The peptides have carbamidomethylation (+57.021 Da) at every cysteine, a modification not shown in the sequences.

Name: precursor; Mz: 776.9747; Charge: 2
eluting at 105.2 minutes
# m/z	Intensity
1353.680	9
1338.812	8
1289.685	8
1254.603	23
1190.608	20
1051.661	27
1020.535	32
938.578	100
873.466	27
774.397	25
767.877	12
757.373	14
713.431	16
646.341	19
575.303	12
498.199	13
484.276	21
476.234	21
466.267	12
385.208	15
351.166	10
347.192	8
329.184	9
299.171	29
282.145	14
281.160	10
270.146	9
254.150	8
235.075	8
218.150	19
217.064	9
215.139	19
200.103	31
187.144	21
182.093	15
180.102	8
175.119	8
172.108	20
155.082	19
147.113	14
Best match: TITSVLPKPALVASR 0.90
PTMs: none | Chemical formula: C70H125N19O20 | Error: +0.0 ppm | Bonds covered: 5 of 14 | Cleavage: one end was not made by the enzyme | Residues the ladder does not order: T1-I2, T3-V5, P7-K8, P9-S14
Peaks accounted for:
| m/z | ion |
|---|---|
| 938.578 | y9 |
| 1051.661 | y10 |
| 484.276 | b5-18 |
| 187.144 | a2 |
| 215.139 | b2 |
| 713.431 | y7 |
| 385.208 | b4-18 |
| 175.119 | y1 |
| 1338.812 | y13 |

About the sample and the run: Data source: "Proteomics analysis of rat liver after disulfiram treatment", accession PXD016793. The sample material stems from Rattus norvegicus. Enzymatic digestion was performed using trypsin. MS2 spectra: HCD, acquired on Q Exactive.